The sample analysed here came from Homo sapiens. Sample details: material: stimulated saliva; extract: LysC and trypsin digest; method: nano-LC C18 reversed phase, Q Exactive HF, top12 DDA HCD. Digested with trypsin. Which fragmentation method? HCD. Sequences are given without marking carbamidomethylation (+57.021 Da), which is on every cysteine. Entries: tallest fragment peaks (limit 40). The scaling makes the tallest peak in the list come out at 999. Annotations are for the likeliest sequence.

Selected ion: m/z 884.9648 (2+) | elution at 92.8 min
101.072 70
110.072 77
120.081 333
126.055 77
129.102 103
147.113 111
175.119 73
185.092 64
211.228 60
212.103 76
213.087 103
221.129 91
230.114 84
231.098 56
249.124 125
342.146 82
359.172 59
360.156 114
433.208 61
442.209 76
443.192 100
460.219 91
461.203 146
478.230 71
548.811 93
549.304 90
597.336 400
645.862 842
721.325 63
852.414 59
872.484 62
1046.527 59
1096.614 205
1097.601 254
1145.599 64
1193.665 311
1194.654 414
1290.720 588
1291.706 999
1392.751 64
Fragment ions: 147.11 = y1 +K | 1096.61 = y9 | 548.81 = y9++ | 1193.67 = y10 +P | 597.34 = y10++ | 1290.72 = y11 +P | 645.86 = y11++ | 230.11 = b2 +QT | 478.23 = b4 +FT | 129.10 = y1-H2O | 212.10 = b2-H2O | 213.09 = b2-NH3 | 359.17 = b3-H2O | 360.16 = b3-NH3 | 460.22 = b4-H2O | 461.20 = b4-NH3 | 101.07 = a1 | 221.13 = internal TF-CO | 249.12 = internal TF | 120.08 = immonium F
Putative peptide: QTFTPPPQLQQQQVK via the M+1 peak
Assignment confidence: 20%
Alternatives: QTFTPPPQLQQ[Deamidated]QQVK (prob. 20%); QTFTPPPQLQQQ[Deamidated]QVK (prob. 20%); QTFTPPPQLQ[Deamidated]QQQVK (prob. 20%)
Precursor neutral mass: 1767.915 Da (M+1 peak)